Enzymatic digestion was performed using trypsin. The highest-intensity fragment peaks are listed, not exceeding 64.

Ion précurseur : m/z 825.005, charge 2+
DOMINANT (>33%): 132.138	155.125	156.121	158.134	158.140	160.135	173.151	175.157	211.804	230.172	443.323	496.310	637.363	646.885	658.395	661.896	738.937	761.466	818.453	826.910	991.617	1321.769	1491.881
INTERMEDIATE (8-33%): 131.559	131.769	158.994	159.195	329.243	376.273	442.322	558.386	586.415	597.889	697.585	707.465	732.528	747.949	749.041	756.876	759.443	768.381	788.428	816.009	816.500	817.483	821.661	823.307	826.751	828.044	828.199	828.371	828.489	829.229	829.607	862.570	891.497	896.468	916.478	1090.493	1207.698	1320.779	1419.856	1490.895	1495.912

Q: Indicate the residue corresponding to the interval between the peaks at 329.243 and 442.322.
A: The gap is 113.079, which matches leucine or isoleucine (L/I), residue mass 113.084.

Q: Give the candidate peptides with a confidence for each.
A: [TMT6plex]-VITDEEK[TMT6plex]K[TMT6plex]
How sure: 95%

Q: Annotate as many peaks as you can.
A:
m/z 376.273: y1+ +K[TMT6plex]
m/z 862.570: y3+ +EK[TMT6plex]
m/z 991.617: y4+ +E
m/z 496.310: y4++
m/z 1207.698: y6+ +TD
m/z 1320.779: y7+ +I
m/z 329.243: b1+ +[TMT6plex]-V
m/z 442.322: b2+ +I
m/z 658.395: b4+ +TD
m/z 916.478: b6+ +EE
m/z 637.363: b7++ +K[TMT6plex]
m/z 816.009: prec-H2O++
m/z 816.500: prec-NH3++

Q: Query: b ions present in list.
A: b1, b2, b4, b6 and b7.

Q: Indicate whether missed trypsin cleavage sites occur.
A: 1; cleavage was missed after K7.